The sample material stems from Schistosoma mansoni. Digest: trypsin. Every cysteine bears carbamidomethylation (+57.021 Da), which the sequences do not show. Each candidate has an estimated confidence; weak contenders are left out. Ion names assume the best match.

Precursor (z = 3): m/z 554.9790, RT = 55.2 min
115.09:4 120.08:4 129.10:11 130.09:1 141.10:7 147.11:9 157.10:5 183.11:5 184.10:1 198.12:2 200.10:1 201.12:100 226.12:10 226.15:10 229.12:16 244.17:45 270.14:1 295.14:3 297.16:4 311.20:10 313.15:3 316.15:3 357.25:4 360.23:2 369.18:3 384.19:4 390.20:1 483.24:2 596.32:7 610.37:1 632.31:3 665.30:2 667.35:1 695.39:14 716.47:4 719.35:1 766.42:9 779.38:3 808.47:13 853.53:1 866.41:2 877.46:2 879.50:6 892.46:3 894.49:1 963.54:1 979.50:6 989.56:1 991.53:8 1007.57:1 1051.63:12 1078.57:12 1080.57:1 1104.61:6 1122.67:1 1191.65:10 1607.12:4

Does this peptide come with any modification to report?
None to report.

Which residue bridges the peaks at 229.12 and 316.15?
A residue mass of 87.03, that of serine (S), matches the observed gap of 87.03.

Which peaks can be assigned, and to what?
y1 +K at 147.11, y2 +P at 244.17, y3 +I at 357.25, y6 +FLV at 716.47, y7 +H at 853.53, y9 +PT at 1051.63, y10 +A at 1122.67, b2 +DI at 229.12, b3 +S at 316.15, y1-H2O at 129.10, y1-NH3 at 130.09, y2-H2O at 226.15, a2 at 201.12, internal PQ-CO at 198.12, internal QA at 200.10, internal PQ at 226.12, internal APT at 270.14, internal SPQ-H2O at 295.14, internal PQA at 297.16, internal SPQ at 313.15, internal FLV at 360.23, internal SPQA at 384.19, internal PTHF at 483.24, internal PTHFL at 596.32, internal PQAPTH at 632.31, internal PTHFLV at 695.39, immonium F at 120.08

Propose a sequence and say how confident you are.
1) DISPQAPTHFLVIPK 0.99

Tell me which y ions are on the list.
y1, y2, y3, y6, y7, y9 and y10.

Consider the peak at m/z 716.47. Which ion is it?
m/z 716.47 is y6: the last 6 residues (FLVIPK), charge 1+.

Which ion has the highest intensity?
Ion a2 is the peak at m/z 201.12: the first 2 residues (DI), charge 1+, minus CO.

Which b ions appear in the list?
b2 and b3.